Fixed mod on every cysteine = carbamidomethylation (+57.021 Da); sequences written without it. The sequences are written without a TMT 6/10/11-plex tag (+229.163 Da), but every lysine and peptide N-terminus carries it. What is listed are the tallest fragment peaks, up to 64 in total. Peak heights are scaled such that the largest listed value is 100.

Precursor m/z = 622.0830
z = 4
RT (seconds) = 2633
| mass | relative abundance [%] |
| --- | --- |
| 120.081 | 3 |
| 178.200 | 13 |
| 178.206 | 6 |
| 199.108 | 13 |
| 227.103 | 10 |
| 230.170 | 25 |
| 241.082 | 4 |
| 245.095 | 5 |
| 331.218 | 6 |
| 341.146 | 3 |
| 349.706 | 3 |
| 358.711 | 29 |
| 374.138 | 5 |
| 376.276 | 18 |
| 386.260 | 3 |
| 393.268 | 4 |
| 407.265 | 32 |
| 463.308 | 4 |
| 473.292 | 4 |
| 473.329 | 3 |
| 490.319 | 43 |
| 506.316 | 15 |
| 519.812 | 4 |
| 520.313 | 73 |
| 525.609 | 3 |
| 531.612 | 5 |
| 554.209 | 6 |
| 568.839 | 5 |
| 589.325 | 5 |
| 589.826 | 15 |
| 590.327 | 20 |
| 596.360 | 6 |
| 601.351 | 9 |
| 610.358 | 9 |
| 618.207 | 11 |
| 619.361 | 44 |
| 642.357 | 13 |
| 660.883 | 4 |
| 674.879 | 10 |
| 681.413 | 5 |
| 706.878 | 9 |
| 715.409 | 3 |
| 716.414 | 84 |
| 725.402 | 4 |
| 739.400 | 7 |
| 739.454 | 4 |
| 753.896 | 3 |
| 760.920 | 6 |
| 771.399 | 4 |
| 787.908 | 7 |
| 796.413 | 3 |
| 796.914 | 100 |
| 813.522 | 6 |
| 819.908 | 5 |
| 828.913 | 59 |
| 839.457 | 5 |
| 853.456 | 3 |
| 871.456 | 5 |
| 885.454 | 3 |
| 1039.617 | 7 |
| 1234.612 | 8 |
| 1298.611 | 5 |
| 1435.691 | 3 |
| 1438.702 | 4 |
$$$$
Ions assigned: 716.414: y4 | 520.313: b5^2 | 828.913: b10^2 | 619.361: y3 | 490.319: y2 | 407.265: b3^2 | 358.711: y4^2 | 230.170: intact tag | 376.276: y1 | 199.108: internal PE-CO | 642.357: b7^2 | 618.207: internal PM[Oxidation]EED | 227.103: internal PE | 706.878: b8^2 | 601.351: y3-H2O | 1039.617: b5 | 813.522: b3 | 331.218: a1 | 568.839: b6^2 | 245.095: internal PM[Oxidation] | 681.413: internal PKPE | 819.908: b10-H2O^2 | 374.138: internal EPM[Oxidation] | 771.399: b9^2 | 473.292: y2-NH3 | 349.706: y4-H2O^2 | 885.454: b11^2 | 341.146: internal PEN
Sequence: EPKPEPM[Oxidation]EEDLPENK 99%
Modifications: oxidation on M7; Formula: C100[13C]12H180N21[15N]3O36S; Precursor mass error: +0.1 ppm; Bond coverage: 11 of 14; Species: Mus musculus; Residues the ladder does not order: E1-K3, P4-E5

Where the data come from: Sample origin: Mus musculus. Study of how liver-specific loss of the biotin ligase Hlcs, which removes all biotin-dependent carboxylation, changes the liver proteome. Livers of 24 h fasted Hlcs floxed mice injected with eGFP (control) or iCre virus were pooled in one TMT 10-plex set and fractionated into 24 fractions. For digestion, trypsin was used. Spectra were recorded on Orbitrap Fusion Lumos using HCD fragmentation.